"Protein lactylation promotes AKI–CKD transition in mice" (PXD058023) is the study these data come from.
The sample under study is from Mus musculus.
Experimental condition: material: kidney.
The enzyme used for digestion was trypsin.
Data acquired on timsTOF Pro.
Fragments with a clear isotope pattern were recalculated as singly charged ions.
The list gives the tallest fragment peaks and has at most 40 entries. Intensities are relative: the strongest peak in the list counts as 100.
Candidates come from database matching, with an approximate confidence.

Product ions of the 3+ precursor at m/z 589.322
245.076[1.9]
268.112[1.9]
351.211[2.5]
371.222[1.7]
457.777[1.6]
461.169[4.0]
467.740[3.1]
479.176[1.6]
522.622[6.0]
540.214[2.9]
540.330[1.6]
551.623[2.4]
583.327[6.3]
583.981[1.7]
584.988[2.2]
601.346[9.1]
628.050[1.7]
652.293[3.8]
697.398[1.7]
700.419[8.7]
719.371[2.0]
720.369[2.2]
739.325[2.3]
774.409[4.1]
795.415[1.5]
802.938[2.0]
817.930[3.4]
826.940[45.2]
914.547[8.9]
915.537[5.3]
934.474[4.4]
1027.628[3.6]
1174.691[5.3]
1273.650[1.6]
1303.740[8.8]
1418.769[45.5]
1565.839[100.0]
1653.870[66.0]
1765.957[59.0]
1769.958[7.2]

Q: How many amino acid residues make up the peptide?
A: 14 amino acid residues.

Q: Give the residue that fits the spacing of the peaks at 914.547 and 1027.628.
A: For a gap of 113.081, the match is leucine or isoleucine (L/I), with residue mass 113.084.

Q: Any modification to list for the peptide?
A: Yes. On the peptide: hydroxyisobutyrylation on K8.

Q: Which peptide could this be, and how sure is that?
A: ISFDEFIK[+86.0368]VFHGLK (0.90)

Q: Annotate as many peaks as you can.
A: 1565.839 is y12, 1765.957 is prec, 1418.769 is y11, 826.940 is y13++, 601.346 is y5, 914.547 is y7, 1303.740 is y10, 700.419 is y6, 1174.691 is y9, 774.409 is y12-H2O++, 1027.628 is y8, 817.930 is y13-H2O++, 739.325 is b6, 245.076 is DE internal, 479.176 is SFDE internal, 457.777 is y7++

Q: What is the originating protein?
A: Plastin-2 (Lcp1, Q61233), residues 69 to 82.